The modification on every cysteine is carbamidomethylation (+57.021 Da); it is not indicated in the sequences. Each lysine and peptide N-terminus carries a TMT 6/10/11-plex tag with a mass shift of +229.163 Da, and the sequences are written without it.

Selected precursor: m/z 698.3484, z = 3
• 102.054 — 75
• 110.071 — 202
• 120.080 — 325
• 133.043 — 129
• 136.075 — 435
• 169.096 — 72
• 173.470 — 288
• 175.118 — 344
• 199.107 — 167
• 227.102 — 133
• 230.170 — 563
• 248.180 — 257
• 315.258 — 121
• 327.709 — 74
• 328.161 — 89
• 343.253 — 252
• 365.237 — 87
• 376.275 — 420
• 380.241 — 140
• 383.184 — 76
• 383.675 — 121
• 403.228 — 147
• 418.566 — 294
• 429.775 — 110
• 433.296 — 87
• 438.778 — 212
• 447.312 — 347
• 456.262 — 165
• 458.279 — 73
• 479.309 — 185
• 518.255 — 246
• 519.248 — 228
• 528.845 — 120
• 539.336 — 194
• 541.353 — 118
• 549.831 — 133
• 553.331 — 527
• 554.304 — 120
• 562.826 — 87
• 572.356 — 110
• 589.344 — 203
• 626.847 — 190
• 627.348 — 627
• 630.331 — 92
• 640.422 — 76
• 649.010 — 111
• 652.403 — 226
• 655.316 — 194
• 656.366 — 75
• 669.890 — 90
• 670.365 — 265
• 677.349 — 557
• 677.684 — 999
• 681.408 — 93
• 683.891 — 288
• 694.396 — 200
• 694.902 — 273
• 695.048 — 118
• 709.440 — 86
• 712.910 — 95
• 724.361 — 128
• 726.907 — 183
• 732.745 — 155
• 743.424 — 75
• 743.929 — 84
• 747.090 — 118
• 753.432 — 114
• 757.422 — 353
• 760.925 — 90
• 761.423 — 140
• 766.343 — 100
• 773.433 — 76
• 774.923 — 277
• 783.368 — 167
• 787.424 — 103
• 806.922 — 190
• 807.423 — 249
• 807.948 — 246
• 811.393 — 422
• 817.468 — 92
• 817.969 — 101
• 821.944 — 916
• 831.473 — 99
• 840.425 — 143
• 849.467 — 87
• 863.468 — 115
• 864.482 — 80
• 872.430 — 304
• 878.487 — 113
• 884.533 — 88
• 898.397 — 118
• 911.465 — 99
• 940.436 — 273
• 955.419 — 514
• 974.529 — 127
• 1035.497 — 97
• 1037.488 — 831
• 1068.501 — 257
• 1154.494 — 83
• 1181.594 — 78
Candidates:
- LDGDNQYFAGDEYK [90%]
Modifications: only the fixed ones; Mass error: +3.8 ppm; Intensity explained: 15%; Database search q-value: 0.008; Organism: Chaetomium thermophilum; Neutral mass: 2092.023 Da
Peak assignments:
102.054	immonium E
120.080	immonium F
136.075	immonium Y
230.170	intact tag
315.258	a1
343.253	b1
376.275	y1
458.279	b2
539.336	y2
630.331	b4
840.425	y5
872.430	b6
911.465	y6
1035.497	b7
Likely also present: EHGDKVEIFEIPESGEYTVR (4+), giving y1 175.118, y6 724.361, y7 811.393, y8 940.436, y9 1037.488

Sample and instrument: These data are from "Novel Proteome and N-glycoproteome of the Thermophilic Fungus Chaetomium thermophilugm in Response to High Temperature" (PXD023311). Biological source: Thermochaetoides thermophila. The sample: strain: CGMCC 3.17990; material: mycelium; medium: CCM medium; time: 3 days growth; temperature: 30, 50 and 55 °C mixed in one TMT set; fraction: 6. enzyme=trypsin. Fragmentation: HCD; instrument: Q Exactive Plus.